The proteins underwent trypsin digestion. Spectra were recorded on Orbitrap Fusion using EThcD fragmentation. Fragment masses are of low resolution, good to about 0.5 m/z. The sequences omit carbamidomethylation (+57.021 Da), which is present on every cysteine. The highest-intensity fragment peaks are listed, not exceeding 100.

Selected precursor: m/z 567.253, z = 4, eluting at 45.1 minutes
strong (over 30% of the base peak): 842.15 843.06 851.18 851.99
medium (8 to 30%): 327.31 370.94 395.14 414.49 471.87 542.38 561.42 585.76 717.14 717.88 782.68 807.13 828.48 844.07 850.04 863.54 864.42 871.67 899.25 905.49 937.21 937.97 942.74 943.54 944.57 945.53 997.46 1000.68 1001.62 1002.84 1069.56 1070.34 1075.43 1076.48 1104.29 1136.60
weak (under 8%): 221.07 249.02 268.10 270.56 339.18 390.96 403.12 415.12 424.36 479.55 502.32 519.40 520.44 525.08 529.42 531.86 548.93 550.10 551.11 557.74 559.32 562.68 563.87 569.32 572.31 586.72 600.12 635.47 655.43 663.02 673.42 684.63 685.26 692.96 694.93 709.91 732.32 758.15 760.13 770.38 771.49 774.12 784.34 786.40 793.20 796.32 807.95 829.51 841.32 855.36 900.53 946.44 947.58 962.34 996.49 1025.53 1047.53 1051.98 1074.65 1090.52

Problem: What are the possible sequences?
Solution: TFEFLDEDVPDDSSNRDHK
Probability correct: 99%
Runners-up: none close

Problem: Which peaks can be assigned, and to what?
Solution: z_17++ 1001.62, y_10++ 585.76, z_15++ 863.54, c_7+ 899.25, b_8+ 997.46, c_4+ 542.38, c_3+ 395.14

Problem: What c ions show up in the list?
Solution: c3, c4 and c7.

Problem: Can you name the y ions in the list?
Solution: y10.

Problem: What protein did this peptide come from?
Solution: Zuotin (ZUO1, P32527), residues 232 to 250.